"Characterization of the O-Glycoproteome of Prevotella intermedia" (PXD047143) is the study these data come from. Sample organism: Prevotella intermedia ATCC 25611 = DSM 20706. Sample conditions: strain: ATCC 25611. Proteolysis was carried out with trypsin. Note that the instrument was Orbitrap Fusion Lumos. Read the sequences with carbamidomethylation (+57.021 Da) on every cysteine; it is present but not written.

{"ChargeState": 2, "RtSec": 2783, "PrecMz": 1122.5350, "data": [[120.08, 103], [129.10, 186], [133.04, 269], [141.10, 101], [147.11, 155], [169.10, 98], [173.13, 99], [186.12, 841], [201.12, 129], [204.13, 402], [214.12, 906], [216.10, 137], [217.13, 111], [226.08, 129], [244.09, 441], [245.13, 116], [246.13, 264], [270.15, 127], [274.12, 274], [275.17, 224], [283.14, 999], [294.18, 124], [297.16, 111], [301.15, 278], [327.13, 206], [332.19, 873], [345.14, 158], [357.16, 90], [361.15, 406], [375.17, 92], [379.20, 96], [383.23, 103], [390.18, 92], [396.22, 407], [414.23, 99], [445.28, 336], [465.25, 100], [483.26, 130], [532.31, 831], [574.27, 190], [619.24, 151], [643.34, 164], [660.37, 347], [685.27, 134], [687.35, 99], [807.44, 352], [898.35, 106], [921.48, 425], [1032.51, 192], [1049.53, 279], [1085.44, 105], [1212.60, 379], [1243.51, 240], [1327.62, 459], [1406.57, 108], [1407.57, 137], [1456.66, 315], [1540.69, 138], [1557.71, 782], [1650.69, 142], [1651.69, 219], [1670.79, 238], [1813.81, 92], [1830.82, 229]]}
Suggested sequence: NVSLCITEDYQNFQSLGAGK, probability 99%
Theoretical neutral mass: 2243.0528 Da
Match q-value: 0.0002
Residues whose order the peaks leave open: N1-V2
Peak identities: {"147.11": "y1 +K", "204.13": "y2 +G", "275.17": "y3 +A", "332.19": "y4 +G", "445.28": "y5 +L", "532.31": "y6 +S", "660.37": "y7 +Q", "807.44": "y8 +F", "921.48": "y9 +N", "1049.53": "y10 +Q", "1212.60": "y11 +Y", "1327.62": "y12 +D", "1456.66": "y13 +E", "1557.71": "y14 +T", "1670.79": "y15 +I", "1830.82": "y16 +C", "214.12": "b2 +NV", "301.15": "b3 +S", "414.23": "b4 +L", "574.27": "b5 +C", "687.35": "b6 +I", "129.10": "y1-H2O", "643.34": "y7-NH3", "1032.51": "y10-NH3", "1540.69": "y14-NH3", "1813.81": "y16-NH3", "283.14": "b3-H2O", "396.22": "b4-H2O", "186.12": "a2", "173.13": "internal SL-CO", "201.12": "internal SL", "216.10": "internal QS", "246.13": "internal LC-CO", "274.12": "internal LC", "357.16": "internal CIT-H2O", "361.15": "internal SLC", "375.17": "internal CIT", "390.18": "internal QNF", "120.08": "imm(F)", "133.04": "imm(C(cam))"}